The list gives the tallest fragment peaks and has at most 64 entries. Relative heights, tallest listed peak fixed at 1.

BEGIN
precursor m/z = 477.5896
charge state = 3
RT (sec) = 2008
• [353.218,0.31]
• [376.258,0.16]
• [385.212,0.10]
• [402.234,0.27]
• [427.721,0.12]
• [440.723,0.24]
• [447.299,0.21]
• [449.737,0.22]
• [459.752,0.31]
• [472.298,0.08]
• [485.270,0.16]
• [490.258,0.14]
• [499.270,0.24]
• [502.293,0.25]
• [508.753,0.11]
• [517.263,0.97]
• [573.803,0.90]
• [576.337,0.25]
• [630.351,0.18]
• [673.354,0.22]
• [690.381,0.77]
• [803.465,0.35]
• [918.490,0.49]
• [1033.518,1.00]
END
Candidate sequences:
- GNILDDLNEATKK (prob. 99%)
Modified residues: none
Molecular formula: C60H103N17O23
Calculated monoisotopic mass: 1429.7413 Da
Cleavage: one end was not made by the enzyme
Residues whose order the peaks leave open: G1-N2, T11-K13
Marked peaks:
| m/z | ion |
|---|---|
| 376.258 | y_3 |
| 402.234 | y_7^2+ |
| 447.299 | y_4 |
| 459.752 | y_8^2+ |
| 508.753 | y_9-NH3^2+ |
| 517.263 | y_9^2+ |
| 573.803 | y_10^2+ |
| 576.337 | y_5 |
| 630.351 | y_11^2+ |
| 673.354 | y_6-NH3 |
| 690.381 | y_6 |
| 803.465 | y_7 |
| 918.490 | y_8 |
| 1033.518 | y_9 |

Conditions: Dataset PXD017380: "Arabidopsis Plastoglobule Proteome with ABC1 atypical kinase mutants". Sampled organism(s): Arabidopsis thaliana. Recorded for this sample: strain: Col-0; time: 2.5 weeks growth; medium: soil, 16 hour photoperiod. Cleavage enzyme: trypsin. Acquisition was done on Q Exactive.